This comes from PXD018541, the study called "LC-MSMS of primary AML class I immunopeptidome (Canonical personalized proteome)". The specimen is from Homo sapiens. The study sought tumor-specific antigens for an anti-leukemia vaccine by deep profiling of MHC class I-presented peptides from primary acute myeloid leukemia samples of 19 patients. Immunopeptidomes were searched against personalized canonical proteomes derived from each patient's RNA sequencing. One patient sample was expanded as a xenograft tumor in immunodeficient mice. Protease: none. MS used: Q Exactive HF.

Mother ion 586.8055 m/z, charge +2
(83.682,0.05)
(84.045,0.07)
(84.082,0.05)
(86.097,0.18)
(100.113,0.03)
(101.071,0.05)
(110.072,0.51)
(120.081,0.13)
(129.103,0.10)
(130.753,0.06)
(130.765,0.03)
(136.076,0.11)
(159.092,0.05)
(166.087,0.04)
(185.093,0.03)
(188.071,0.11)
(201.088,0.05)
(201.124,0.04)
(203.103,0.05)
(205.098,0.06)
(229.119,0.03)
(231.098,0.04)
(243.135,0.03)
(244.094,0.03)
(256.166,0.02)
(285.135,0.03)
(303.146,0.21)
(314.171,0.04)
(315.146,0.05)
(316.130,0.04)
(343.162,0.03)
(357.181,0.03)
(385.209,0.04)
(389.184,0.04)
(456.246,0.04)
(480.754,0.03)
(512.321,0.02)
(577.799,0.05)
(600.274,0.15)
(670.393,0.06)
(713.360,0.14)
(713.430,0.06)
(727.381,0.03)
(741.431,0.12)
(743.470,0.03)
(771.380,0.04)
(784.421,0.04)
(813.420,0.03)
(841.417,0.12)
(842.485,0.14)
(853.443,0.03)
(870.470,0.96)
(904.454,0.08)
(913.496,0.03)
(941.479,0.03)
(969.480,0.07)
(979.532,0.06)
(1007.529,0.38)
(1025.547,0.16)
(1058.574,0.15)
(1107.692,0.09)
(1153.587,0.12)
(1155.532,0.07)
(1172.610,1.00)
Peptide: REILSAAEHF
Probability correct: 0.50
Other candidates: REIISAAEHF, 0.50
Ion assignments for the leading candidate: imm. E-H2O = 84.045; imm. L/I = 86.097; imm. H = 110.072; imm. F = 120.081; y1 = 166.087; y2-H2O = 285.135; y2 = 303.146; b4 = 512.321; prec-H2O++ = 577.799; b6 = 670.393; a7 = 713.430; b7 = 741.431; b8-NH3 = 853.443; b8 = 870.470; a9 = 979.532; b9 = 1007.529; prec = 1172.610
Likely interfering peptide: REANELQQW (2+), giving y1 = 205.098; b5 = 600.274; b6 = 713.360; b7 = 841.417; b8 = 969.480